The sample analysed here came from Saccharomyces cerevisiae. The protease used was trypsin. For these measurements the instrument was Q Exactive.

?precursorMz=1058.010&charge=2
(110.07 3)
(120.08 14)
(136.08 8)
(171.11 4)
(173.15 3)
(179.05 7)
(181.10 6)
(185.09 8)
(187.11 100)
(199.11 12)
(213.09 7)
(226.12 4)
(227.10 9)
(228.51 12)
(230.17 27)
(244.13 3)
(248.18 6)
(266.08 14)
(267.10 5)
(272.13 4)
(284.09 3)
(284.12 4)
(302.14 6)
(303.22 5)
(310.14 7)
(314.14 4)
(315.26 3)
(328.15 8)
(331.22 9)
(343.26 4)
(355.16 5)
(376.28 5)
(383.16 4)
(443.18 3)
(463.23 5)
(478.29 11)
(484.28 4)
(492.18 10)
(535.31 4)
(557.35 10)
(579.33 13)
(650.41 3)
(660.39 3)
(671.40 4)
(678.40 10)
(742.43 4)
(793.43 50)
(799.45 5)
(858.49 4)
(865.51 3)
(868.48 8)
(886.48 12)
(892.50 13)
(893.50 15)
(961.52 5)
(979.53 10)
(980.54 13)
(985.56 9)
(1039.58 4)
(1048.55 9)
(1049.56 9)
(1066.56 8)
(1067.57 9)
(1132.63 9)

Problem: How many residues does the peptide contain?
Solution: Number of residues: 18.

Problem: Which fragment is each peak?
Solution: 179.05 = y1+ +C(+57.02); 266.08 = y2+ +S; 492.18 = y4+ +PE; 343.26 = b1+ +(+229.16)-L; 557.35 = b3+ +VD; 671.40 = b4+ +N; 742.43 = b5+ +A; 799.45 = b6+ +G; 886.48 = b7+ +S; 985.56 = b8+ +V; 1132.63 = b9+ +F; 868.48 = b7-H2O+; 315.26 = a1+; 858.49 = a7+; 226.12 = internal GSV-H2O; 244.13 = internal GSV; 310.14 = internal TPE-H2O; 314.14 = internal PES; 328.15 = internal TPE; 120.08 = imm(F); 136.08 = imm(Y); 230.17 = intact tag

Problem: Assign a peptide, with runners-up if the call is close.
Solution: (+229.16)-LVDNAGSVFVGAYTPESC(+57.02) - near certain, 99%

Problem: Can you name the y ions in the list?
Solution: y1, y2 and y4.